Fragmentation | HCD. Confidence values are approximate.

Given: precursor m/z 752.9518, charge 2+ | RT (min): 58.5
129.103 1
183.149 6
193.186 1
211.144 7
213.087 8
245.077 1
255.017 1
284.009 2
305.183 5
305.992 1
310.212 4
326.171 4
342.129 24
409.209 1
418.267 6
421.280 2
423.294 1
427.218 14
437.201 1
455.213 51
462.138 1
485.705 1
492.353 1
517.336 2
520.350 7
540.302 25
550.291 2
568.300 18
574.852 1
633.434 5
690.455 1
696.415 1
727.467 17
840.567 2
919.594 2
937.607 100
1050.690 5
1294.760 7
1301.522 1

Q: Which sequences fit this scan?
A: LPDEIPLPLVIGTK
Estimated confidence: confident, 99%

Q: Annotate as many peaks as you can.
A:
129.103: y1-H2O
183.149: a2
211.144: b2
213.087: int(PD)
245.077: int(DE)
305.183: y3
310.212: int(PLV)
326.171: b3
342.129: int(PDE)
418.267: y4
421.280: int(IPLP)
423.294: int(LPLV)
427.218: a4
437.201: b4-H2O
455.213: b4
517.336: y5
520.350: int(PLPLV)
540.302: a5
550.291: b5-H2O
568.300: b5
633.434: int(PLPLVI)
696.415: y13++
727.467: y7
840.567: y8
919.594: y9-H2O
937.607: y9
1050.690: y10
1294.760: y12

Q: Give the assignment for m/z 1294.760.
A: That peak, m/z 1294.760, is y12: the last 12 residues (DEIPLPLVIGTK), charge 1+.

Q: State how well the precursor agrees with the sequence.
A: Calculated m/z: 752.9529; error: -1.5 ppm.

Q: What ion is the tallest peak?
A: Peak m/z 937.607 -> y9: the last 9 residues (PLPLVIGTK), charge 1+.